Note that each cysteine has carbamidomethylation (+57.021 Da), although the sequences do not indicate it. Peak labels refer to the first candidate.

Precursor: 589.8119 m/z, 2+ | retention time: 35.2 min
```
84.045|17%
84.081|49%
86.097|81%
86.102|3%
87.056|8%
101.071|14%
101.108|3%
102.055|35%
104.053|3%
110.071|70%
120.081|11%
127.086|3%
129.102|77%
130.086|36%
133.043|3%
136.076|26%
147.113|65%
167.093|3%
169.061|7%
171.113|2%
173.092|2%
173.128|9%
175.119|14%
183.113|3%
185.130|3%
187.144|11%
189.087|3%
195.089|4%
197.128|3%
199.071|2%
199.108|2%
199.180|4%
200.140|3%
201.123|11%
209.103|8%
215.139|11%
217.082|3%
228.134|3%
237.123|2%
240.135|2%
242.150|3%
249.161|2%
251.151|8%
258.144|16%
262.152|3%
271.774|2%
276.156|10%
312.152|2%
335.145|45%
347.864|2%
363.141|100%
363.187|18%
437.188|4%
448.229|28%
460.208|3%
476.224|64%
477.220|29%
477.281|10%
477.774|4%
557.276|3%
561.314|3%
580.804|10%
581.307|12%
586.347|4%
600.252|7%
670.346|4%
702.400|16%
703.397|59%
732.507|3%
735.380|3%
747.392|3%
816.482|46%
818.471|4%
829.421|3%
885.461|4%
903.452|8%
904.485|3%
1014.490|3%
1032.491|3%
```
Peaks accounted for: 147.113 y1, 276.156 y2, 363.187 y3, 703.397 y6, 816.482 y7, 169.061 b2, 363.141 b4, 476.224 b5, 129.102 y1-H2O, 130.086 y1-NH3, 258.144 y2-H2O, 460.208 y4-NH3, 885.461 b9-H2O, 1014.490 b10-H2O, 335.145 a4, 448.229 a5, 580.804 prec-H2O++, 167.093 int. GH-CO, 189.087 int. SE-CO, 195.089 int. GH, 199.071 int. SE-H2O, 200.140 int. LN-CO, 217.082 int. SE, 228.134 int. LN, 251.151 int. HL, 84.045 imm(E-H2O), 84.081 imm(K-NH3), 86.097 imm(L/I), 87.056 imm(N), 101.108 imm(K), 102.055 imm(E), 110.071 imm(H), 581.307 prec-H2O++ iso1
Suggested sequence: AN(-17.03)GHLLLNSEK - moderate

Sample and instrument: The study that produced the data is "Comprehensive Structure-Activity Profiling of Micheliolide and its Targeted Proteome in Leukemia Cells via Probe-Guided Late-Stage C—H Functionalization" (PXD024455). Sample origin: Homo sapiens. Recorded for this sample: strain: M9-ENL1; material: cell lysate; extract: neutravidin pull-down with biotinylated micheliolide probe. Enzymatic digestion was performed using trypsin. Which instrument and fragmentation? Q Exactive Plus and HCD.